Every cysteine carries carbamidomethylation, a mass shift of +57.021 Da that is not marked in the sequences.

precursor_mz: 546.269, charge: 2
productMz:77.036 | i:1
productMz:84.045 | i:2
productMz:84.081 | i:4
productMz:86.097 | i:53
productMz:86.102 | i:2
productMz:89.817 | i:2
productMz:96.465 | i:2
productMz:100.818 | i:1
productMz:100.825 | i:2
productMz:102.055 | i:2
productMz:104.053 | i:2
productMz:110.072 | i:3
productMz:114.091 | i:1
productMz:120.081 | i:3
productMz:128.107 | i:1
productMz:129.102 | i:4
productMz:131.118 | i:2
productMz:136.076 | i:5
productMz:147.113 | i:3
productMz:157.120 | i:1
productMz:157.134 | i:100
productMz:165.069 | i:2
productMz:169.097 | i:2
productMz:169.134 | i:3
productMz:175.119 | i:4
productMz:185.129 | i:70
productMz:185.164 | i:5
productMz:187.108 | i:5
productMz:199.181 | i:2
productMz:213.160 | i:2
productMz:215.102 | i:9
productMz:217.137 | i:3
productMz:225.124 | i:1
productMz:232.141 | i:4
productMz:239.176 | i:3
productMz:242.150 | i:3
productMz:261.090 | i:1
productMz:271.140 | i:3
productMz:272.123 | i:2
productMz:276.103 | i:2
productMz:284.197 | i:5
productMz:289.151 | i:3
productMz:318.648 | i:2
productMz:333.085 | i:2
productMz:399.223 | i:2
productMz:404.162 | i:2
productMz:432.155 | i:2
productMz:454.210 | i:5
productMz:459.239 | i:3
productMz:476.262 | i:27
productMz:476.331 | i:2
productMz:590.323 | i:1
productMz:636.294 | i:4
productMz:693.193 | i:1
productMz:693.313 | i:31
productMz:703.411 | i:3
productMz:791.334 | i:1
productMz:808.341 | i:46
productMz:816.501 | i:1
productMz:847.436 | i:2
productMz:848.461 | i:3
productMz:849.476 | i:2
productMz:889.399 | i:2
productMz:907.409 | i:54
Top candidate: AIVDGCPFGR (99%)
Cleavages seen: 7 of 9; From protein: Lam-3 (WBGene00109058, A0A2A6BM23); Location: 2953-2962; Protein's organism: Pristionchus pacificus; Observed mass: 1090.523 Da; Residues whose order the peaks leave open: A1-I2, P7-F8
Fragment matches: 175.12 is y1, 232.14 is y2, 476.26 is y4, 636.29 is y5, 318.65 is y5^2, 693.31 is y6, 808.34 is y7, 907.41 is y8, 454.21 is y8^2, 185.13 is b2, 284.20 is b3, 399.22 is b4, 459.24 is y4-NH3, 889.40 is y8-H2O, 157.13 is a2, 185.16 is internal IV-CO, 187.11 is internal VD-CO, 213.16 is internal IV, 215.10 is internal VD, 272.12 is internal VDG, 333.09 is internal DGC, 432.16 is internal VDGC, 86.10 is Imm-L/I, 120.08 is Imm-F

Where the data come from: Species in the dataset: Caenorhabditis briggsae and Pristionchus pacificus. Sample details: material: whole animals (gravid adults); genotype: wild type; treatment: IgG control (rabbit IgG); time: adult; extract: immunoprecipitation. Proteins were subjected to digestion with trypsin. Acquisition details: instrument Q Exactive Plus, fragmentation HCD.